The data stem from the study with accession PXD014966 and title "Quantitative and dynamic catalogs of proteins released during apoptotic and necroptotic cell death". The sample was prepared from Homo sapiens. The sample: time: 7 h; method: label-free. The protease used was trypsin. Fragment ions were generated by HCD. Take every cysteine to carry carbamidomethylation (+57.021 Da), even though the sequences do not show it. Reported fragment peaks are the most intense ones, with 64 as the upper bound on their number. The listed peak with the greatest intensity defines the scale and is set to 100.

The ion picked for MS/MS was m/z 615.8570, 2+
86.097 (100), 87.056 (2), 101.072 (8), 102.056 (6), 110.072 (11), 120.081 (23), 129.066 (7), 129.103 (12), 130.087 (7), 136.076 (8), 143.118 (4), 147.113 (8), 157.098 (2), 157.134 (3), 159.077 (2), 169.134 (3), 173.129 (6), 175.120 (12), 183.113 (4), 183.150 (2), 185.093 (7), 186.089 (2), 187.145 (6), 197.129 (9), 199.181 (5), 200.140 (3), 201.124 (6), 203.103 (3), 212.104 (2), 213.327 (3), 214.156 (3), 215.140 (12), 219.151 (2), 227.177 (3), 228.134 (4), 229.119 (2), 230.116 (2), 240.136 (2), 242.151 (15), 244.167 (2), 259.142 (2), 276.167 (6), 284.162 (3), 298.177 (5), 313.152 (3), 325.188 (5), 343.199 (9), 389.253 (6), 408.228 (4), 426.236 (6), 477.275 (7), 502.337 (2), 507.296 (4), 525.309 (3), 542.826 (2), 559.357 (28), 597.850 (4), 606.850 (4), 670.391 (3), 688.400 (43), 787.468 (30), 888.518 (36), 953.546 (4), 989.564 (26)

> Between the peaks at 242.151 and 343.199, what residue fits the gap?
A difference of 101.048 is observed; it matches threonine (T), residue mass 101.048.

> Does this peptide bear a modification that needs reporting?
Negative.

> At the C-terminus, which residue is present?
That is arginine (R).

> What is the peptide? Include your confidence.
GALTTVEGLITR
Confidence: 0.99
Competing matches: none in contention

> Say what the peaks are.
ion	m/z
imm(L/I)	86.097
a2	101.072
imm(E)	102.056
b2	129.066
internal TV-CO	173.129
y1	175.120
internal TV-H2O	183.113
internal TT-H2O	185.093
internal LT-CO	187.145
internal LT-H2O	197.129
internal LI-CO	199.181
internal TV	201.124
internal TT	203.103
a3	214.156
internal LT	215.140
internal LI	227.177
internal VE	229.119
b3	242.151
y2-NH3	259.142
y2	276.167
b4-H2O	325.188
b4	343.199
y3	389.253
b5-H2O	426.236
y4	502.337
b6-H2O	525.309
y10-H2O^2	542.826
y5	559.357
precursor-H2O^2	606.850
y6-H2O	670.391
y6	688.400
y7	787.468
y8	888.518
y9	989.564

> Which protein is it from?
Zinc finger protein ZPR1 (ZPR1, O75312), residues 141 to 152.

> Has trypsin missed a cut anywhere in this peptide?
Count: 0.

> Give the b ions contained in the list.
b2, b3 and b4.

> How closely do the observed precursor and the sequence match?
The computed m/z is 615.8563; the error is therefore +1.2 ppm.